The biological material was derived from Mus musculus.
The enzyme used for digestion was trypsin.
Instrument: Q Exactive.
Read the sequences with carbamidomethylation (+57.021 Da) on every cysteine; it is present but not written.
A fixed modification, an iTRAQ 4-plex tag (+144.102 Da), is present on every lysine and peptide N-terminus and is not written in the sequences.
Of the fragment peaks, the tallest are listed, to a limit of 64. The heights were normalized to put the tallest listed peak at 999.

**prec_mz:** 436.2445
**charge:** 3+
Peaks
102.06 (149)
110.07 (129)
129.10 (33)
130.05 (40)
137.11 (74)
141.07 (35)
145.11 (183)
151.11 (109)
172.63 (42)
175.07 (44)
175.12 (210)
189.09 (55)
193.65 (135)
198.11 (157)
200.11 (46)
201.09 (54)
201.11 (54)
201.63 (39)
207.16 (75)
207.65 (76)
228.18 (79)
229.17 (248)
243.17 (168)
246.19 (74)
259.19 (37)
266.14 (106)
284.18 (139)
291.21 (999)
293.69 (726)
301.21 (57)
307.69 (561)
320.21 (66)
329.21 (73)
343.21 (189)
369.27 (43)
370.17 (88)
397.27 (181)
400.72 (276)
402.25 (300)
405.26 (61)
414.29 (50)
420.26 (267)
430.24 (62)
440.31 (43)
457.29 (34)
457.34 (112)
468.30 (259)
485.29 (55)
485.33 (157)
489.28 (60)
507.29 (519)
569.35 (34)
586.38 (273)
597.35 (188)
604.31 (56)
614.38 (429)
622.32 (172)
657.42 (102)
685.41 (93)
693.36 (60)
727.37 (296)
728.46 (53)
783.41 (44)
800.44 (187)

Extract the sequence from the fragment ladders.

Since the precursor at m/z 436.2445 has charge 3+, its neutral mass is 1305.712 Da.

y-ion ladder, read starting at the C-terminus, from H2O plus a proton (19.018):
y1 291.21: +272.19 = K(+144.10)
y2 420.26: +129.05 = E
y3 507.29: +87.03 = S
y4 622.32: +115.03 = D
y5 693.36: +71.04 = A
Last y ion to whole peptide (MH+): 613.36 = a gap (residues unknown)

b series read N-terminus first; origin at a proton (1.007):
b1 301.21: +300.20 = R with the terminal +144.10
b2 414.29: +113.08 = L/I
b3 485.33: +71.04 = A
b4 614.38: +129.05 = E
b5 685.41: +71.03 = A
b6 800.44: +115.03 = D
Going from the last b ion to the whole peptide (MH+ minus water): 488.27 = a gap (residues unknown)

Record: peptide RLAEADSEK, matched; mass 1305.713 Da, calculated. The ladders do not distinguish L from I.

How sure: 99%
Explained peaks:
imm E 102.06
cleaved tag 145.11
b1^2+ 151.11
int AE 201.09
y2-18^2+ 201.63
b2^2+ 207.65
b3^2+ 243.17
y1 291.21
b1 301.21
b4^2+ 307.69
b5^2+ 343.21
b2-17 397.27
b6^2+ 400.72
y2-18 402.25
b2 414.29
y2 420.26
parent-18^3+ 430.24
a3 457.34
b3-17 468.30
b3 485.33
y3-18 489.28
y3 507.29
a4 586.38
b4-17 597.35
y4-18 604.31
b4 614.38
y4 622.32
a5 657.42
b5 685.41
y5 693.36
b6-17 783.41
b6 800.44